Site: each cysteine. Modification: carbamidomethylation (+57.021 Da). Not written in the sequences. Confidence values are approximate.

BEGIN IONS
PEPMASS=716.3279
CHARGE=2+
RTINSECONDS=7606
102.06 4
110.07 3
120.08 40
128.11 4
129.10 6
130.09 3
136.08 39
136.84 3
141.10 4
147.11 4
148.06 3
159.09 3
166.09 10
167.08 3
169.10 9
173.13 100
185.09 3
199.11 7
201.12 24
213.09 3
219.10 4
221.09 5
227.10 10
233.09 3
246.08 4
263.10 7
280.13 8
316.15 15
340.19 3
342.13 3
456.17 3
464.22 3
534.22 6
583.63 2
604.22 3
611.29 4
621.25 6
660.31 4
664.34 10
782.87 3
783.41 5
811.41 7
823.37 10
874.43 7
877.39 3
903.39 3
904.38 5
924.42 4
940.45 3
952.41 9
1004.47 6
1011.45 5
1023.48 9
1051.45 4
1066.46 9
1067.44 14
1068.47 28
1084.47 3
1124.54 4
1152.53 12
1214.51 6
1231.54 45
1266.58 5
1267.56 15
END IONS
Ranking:
* SIYGSRFPDENF (prob. 99%)
PTMs: none
Chemical formula: C65H90N16O21
Calculated mass: 1430.6466 Da
Precursor error: -3.8 ppm
Bonds covered: 9 of 11
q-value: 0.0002
Taxon: Homo sapiens
Order not fixed by the main ion series: S1-I2, P8-D9
Peak assignments:
| m/z | ion |
|---|---|
| 166.09 | y1 |
| 280.13 | y2 |
| 621.25 | y5 |
| 924.42 | y7 |
| 1011.45 | y8 |
| 1068.47 | y9 |
| 1231.54 | y10 |
| 201.12 | b2 |
| 664.34 | b6 |
| 811.41 | b7 |
| 1023.48 | b9 |
| 1152.53 | b10 |
| 1266.58 | b11 |
| 263.10 | y2-NH3 |
| 604.22 | y5-NH3 |
| 1051.45 | y9-NH3 |
| 1214.51 | y10-NH3 |
| 173.13 | a2 |
| 783.41 | a7 |
| 1124.54 | a10 |
| 185.09 | int. PD-CO |
| 213.09 | int. PD |
| 221.09 | int. YG |
| 342.13 | int. PDE |
| 456.17 | int. PDEN |
| 464.22 | int. YGSR |
| 102.06 | immonium E |
| 120.08 | immonium F |
| 136.08 | immonium Y |

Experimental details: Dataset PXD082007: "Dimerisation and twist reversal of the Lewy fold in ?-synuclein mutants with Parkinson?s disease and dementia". Source species: Homo sapiens. Sample conditions: material: brain; extract: sarkosyl-insoluble fraction; method: label-free LC-MS/MS, Q Exactive Plus. Enzyme used for proteolysis: trypsin. Ion dissociation was performed by HCD.